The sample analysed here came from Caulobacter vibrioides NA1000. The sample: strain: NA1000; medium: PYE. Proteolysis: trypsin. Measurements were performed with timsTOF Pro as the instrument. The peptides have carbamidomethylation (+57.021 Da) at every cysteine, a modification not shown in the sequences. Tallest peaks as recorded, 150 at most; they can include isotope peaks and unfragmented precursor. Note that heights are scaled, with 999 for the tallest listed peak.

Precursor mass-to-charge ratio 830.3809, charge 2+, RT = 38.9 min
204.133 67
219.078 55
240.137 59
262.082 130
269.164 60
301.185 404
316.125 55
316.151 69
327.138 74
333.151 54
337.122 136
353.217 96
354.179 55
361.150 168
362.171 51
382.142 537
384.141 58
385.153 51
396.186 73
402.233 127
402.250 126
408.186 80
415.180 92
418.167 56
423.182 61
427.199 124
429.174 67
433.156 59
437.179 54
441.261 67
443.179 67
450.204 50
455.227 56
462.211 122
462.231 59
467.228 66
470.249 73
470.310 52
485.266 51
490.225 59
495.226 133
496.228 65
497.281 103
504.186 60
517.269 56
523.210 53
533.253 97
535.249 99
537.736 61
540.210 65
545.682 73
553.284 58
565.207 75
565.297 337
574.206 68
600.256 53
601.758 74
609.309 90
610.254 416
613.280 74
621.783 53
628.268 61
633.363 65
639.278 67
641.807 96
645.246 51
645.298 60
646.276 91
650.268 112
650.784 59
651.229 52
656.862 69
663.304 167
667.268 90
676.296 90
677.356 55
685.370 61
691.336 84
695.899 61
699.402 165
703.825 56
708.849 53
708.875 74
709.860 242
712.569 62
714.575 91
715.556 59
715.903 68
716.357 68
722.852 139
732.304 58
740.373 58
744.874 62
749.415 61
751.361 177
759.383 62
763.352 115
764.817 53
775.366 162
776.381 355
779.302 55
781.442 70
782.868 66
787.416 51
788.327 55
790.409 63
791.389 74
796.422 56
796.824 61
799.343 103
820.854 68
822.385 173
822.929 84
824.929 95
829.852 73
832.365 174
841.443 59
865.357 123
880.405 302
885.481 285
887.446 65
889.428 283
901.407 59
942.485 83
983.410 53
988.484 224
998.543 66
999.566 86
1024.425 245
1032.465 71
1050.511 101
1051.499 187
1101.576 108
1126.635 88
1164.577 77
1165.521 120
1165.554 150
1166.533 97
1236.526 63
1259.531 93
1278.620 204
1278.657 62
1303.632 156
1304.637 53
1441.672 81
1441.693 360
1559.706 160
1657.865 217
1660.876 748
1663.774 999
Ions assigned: 204.133: y2+, 219.078: b2+, 301.185: y3+, 362.171: int YTP, 382.142: b3+, 402.233: y4+, 415.180: int DGLE, 467.228: a4+, 495.226: b4+, 496.228: b4+ 13C, 565.297: y5+, 610.254: b5+, 639.278: a6+, 667.268: b6+, 751.361: y7+, 880.405: y8+, 1024.425: b9+, 1050.511: y10+, 1165.521: y11+, 1166.533: y11+ 13C, 1278.620: y12+, 1441.693: y13+
Peptide: SMYLDGLEDAYTPGK (99%)
Modifications: none | Theoretical neutral mass: 1658.7498 Da | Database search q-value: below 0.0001 | Protein match: Acetyl-CoA acetyltransferase (CCNA_00938, A0A0H3C4Z7) | Location: 145-159 | Taxon: Caulobacter vibrioides | Measured neutral mass: 1658.747 Da | Peptide ends: one end was not made by the enzyme | Order not fixed by the main ion series: S1-M2, G14-K15